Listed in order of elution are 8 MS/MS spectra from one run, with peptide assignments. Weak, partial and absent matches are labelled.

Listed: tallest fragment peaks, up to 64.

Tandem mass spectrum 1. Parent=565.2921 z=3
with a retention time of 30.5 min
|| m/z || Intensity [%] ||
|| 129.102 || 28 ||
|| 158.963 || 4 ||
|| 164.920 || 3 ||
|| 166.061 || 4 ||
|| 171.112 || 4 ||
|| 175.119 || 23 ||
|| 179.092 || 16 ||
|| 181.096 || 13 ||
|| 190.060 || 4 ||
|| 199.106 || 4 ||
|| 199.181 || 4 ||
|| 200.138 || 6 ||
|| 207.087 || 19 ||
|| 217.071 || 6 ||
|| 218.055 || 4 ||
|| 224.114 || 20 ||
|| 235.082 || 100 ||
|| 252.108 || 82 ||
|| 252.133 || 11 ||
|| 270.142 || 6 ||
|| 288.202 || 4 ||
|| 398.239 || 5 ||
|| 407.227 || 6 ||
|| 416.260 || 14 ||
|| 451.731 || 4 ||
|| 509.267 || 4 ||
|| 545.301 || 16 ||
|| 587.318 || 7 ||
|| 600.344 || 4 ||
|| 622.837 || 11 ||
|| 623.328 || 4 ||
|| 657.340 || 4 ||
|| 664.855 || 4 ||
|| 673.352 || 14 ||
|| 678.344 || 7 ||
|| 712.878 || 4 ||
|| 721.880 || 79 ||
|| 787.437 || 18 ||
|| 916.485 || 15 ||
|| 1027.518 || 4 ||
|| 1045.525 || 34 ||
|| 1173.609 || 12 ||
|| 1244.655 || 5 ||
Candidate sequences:
  NHPTAKEEK[+114.0429]EQLR (fairly confident)
Annotated peaks: {"y1": 175.12, "y2": 288.20, "y3": 416.26, "y4": 545.30, "y5": 787.44, "y6": 916.49, "y7": 1045.53, "y8": 1173.61, "y8(2+)": 587.32, "y9": 1244.66, "y9(2+)": 622.84, "y10(2+)": 673.35, "y11(2+)": 721.88, "b2": 252.11, "y7-H2O": 1027.52, "y11-H2O(2+)": 712.88, "b2-NH3": 235.08, "a2": 224.11, "internal-PT-CO": 171.11, "internal-PT-H2O": 181.10, "internal-PT": 199.11, "internal-AK": 200.14, "internal-PTA-H2O": 252.13, "internal-PTA": 270.14, "internal-PTAK": 398.24}

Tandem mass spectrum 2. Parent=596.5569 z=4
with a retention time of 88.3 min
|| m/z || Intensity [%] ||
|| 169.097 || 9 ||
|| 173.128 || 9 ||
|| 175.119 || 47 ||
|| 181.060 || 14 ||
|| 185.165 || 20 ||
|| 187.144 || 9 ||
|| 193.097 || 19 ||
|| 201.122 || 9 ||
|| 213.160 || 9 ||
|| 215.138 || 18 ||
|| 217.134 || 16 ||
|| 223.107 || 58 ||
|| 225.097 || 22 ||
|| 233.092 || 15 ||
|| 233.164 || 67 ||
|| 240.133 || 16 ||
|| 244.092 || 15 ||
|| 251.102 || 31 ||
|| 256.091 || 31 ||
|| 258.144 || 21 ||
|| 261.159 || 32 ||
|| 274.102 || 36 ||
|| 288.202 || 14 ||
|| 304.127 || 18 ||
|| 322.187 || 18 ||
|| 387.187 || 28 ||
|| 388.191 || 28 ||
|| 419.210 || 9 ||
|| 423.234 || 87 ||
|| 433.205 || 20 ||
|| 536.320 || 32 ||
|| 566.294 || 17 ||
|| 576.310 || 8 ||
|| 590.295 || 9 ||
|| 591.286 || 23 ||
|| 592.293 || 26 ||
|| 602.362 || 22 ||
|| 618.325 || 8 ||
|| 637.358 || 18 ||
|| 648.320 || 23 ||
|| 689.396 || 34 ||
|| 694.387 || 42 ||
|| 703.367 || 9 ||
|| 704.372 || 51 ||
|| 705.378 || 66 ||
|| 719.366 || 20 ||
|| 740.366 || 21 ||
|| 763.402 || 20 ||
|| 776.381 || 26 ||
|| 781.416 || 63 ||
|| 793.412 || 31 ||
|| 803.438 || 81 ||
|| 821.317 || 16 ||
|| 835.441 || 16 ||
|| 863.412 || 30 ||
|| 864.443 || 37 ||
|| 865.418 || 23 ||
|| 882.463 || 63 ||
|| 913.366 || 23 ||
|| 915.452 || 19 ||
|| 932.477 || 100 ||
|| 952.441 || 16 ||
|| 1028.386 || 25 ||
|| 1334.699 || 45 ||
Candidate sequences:
  ASYSSSLSHKPQNITSGTITFR with an M+1 precursor (fairly confident)
Annotated peaks: {"y1": 175.12, "y2": 322.19, "y3": 423.23, "y4": 536.32, "y5": 637.36, "y6": 694.39, "y7": 781.42, "y8": 882.46, "y12": 1334.70, "y7-H2O": 763.40, "y8-H2O": 864.44, "y15-NH3(2+)": 835.44, "b3-H2O": 304.13, "b18-NH3(2+)": 915.45}

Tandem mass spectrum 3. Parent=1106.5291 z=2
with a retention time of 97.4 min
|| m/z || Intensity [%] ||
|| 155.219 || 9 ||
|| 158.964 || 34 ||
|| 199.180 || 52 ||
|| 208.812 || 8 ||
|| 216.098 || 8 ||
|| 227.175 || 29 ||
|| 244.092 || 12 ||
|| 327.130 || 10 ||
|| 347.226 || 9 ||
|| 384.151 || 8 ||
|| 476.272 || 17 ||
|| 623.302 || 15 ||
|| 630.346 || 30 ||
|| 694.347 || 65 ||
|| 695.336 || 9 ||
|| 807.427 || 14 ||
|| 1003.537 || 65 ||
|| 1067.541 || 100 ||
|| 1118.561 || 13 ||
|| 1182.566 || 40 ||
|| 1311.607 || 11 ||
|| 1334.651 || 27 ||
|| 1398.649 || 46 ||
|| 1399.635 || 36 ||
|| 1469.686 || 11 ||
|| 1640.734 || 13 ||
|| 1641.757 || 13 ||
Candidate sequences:
  LIENTGNASEDPYIAM[+15.9949]ESLK with an M+1 precursor (confident)
Annotated peaks: {"y3": 347.23, "y4": 476.27, "y5": 623.30, "y6": 694.35, "y7": 807.43, "y9": 1067.54, "y10": 1182.57, "y11": 1311.61, "y12": 1398.65, "y13": 1469.69, "y15": 1640.73, "b2": 227.18, "y6-CH4SO": 630.35, "y9-CH4SO": 1003.54, "y12-CH4SO": 1334.65, "a2": 199.18, "internal-NT": 216.10, "internal-EN": 244.09}

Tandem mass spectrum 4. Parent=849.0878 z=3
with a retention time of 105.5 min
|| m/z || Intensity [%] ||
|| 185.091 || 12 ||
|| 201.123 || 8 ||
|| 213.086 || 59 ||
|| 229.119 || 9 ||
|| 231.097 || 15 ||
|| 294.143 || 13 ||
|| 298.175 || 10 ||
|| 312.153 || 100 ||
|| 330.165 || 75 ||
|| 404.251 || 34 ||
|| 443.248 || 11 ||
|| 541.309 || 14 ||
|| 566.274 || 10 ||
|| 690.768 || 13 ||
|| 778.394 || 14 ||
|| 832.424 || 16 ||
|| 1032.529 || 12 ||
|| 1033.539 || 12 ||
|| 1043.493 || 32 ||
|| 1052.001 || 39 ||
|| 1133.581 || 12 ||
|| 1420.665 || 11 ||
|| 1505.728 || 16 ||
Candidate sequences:
  ETVIPSLANN[+0.9840]GNNSTSIQYHGISK (leaning)
  ETVIPSLAN[+0.9840]NGNNSTSIQYHGISK (doubtful)
Annotated peaks for the leading candidate: {"y4": 404.25, "y5": 541.31, "y7": 832.42, "y9": 1032.53, "y10": 1133.58, "y14": 1505.73, "y20(2+)": 1052.00, "b2": 231.10, "b3": 330.17, "b4": 443.25, "y20-NH3(2+)": 1043.49, "b2-H2O": 213.09, "b3-H2O": 312.15, "internal-PS": 185.09, "internal-TV": 201.12, "internal-IPS": 298.18, "y9 M+1": 1033.54}

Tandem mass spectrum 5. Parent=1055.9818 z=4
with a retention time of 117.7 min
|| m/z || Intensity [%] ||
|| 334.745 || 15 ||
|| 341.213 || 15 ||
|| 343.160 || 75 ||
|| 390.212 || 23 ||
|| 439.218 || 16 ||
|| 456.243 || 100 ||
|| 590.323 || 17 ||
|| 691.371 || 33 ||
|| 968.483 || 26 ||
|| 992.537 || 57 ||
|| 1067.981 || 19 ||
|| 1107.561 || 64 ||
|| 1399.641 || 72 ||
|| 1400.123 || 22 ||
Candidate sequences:
  LLNDIMETSFNEPNDSHINSM[+15.9949]SSYNDKDSTLTSISQR with an M+1 precursor (doubtful)
  LLNDIM[+15.9949]ETSFNEPNDSHINSMSSYNDKDSTLTSISQR with an M+1 precursor (doubtful)
  LLNDIM[+15.9949]ETSFNEPNDSHINSMSSYN[+0.9840]DKDSTLTSISQR (doubtful)
  LLNDIM[+15.9949]ETSFNEPNDSHIN[+0.9840]SMSSYNDKDSTLTSISQR (doubtful)
Annotated peaks for the leading candidate: {"y3": 390.21, "y5": 590.32, "y6": 691.37, "y9": 992.54, "y10": 1107.56, "b3": 341.21, "b4": 456.24, "b4-NH3": 439.22, "internal-LND": 343.16}

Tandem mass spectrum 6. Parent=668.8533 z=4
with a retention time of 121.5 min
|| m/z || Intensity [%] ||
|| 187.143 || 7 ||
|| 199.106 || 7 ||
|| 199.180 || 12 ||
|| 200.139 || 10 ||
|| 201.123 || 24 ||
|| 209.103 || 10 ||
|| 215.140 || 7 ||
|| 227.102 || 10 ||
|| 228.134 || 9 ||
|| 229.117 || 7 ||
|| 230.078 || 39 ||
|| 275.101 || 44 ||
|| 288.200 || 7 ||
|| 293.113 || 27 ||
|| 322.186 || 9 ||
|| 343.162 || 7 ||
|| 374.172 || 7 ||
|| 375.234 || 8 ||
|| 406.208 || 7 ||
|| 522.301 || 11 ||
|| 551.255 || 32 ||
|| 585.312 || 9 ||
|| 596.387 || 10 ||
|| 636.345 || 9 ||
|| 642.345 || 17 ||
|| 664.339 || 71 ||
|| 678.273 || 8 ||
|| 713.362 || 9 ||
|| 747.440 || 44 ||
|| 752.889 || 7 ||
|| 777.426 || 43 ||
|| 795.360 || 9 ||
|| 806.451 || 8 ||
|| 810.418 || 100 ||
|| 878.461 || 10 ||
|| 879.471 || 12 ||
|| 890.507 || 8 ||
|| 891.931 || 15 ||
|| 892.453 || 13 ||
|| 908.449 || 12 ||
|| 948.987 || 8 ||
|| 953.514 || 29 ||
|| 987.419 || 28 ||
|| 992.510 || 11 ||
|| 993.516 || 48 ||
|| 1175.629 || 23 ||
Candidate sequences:
  HALGN[+0.9840]GIILYDSNKGEELPEFVKK (fairly confident)
Annotated peaks: {"y6": 747.44, "y10": 1175.63, "y14(2+)": 810.42, "b2": 209.10, "b3": 322.19, "b6": 551.26, "b7": 664.34, "b8": 777.43, "b9": 890.51, "a7": 636.35, "internal-PE-CO": 199.11, "internal-PE": 227.10, "internal-GN[+0.9840]G": 230.08, "internal-LGN[+0.9840]G": 343.16, "internal-PEF": 374.17}

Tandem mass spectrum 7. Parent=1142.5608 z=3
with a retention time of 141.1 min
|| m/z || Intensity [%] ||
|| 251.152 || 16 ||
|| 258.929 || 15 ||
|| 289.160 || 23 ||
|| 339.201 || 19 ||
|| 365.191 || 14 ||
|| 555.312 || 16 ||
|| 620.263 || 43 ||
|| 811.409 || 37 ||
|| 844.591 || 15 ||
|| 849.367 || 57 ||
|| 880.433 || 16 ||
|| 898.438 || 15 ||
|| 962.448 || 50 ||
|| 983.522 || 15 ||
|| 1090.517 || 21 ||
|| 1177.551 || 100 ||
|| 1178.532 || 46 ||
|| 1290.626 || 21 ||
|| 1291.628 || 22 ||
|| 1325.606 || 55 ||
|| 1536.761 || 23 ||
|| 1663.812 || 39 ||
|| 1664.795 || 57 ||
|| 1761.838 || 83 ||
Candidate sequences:
  LHNPVSYSPSNEPIQPSSSLLSQLTQDTDNR with an M+1 precursor (fairly confident)
Annotated peaks: {"y2": 289.16, "y5": 620.26, "y7": 849.37, "y8": 962.45, "y9": 1090.52, "y10": 1177.55, "y11": 1290.63, "y15": 1664.80, "y16": 1761.84, "b2": 251.15, "b3": 365.19, "b7": 811.41, "b8": 898.44, "b12": 1325.61, "b15": 1663.81, "b8-H2O": 880.43, "internal-PIQ": 339.20, "y11 M+1": 1291.63}

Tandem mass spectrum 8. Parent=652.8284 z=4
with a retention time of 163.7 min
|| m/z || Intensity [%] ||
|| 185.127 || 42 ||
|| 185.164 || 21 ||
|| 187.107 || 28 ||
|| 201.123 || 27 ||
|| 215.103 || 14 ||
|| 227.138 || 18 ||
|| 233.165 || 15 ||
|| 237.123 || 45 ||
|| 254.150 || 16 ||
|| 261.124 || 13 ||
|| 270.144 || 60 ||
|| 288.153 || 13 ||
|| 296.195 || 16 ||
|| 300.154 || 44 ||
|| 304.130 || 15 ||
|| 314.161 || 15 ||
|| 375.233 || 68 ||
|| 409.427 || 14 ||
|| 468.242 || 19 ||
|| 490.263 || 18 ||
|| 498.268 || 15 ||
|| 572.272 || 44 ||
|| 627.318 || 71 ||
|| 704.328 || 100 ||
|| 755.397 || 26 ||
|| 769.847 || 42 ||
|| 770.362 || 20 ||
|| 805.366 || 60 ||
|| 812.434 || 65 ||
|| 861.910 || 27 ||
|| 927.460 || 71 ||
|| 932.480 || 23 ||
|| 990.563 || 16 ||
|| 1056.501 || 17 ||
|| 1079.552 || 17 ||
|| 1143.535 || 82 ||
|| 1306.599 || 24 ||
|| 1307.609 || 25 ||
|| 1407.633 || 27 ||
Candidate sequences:
  SSLADVLSILAMTYSEN[+0.9840]GKHDSLR (confident)
Annotated peaks: {"y3": 375.23, "y4": 490.26, "y5": 627.32, "y5(2+)": 314.16, "y7": 812.43, "y8": 927.46, "y9": 1056.50, "y10": 1143.54, "y10(2+)": 572.27, "y11": 1306.60, "y12": 1407.63, "y12(2+)": 704.33, "y13(2+)": 769.85, "y14(2+)": 805.37, "y15(2+)": 861.91, "b3": 288.15, "y4-NH3(2+)": 237.12, "b3-H2O": 270.14, "b8-H2O": 755.40, "internal-LA": 185.13, "internal-DV-CO": 187.11, "internal-SL": 201.12, "internal-DV": 215.10, "internal-LAD": 300.15, "internal-AMT": 304.13, "y11 M+1": 1307.61}

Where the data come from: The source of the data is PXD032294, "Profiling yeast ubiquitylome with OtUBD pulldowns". The sample was sourced from Saccharomyces cerevisiae. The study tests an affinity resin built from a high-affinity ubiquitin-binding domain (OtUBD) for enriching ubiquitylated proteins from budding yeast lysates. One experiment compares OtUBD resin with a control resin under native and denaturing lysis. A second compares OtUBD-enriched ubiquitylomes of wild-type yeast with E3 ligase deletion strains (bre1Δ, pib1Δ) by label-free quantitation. Sample conditions: material: whole cell lysate, affinity pulldown eluate; medium: YPD; time: mid-exponential phase. Protease for the digest: trypsin. Acquired on Q Exactive.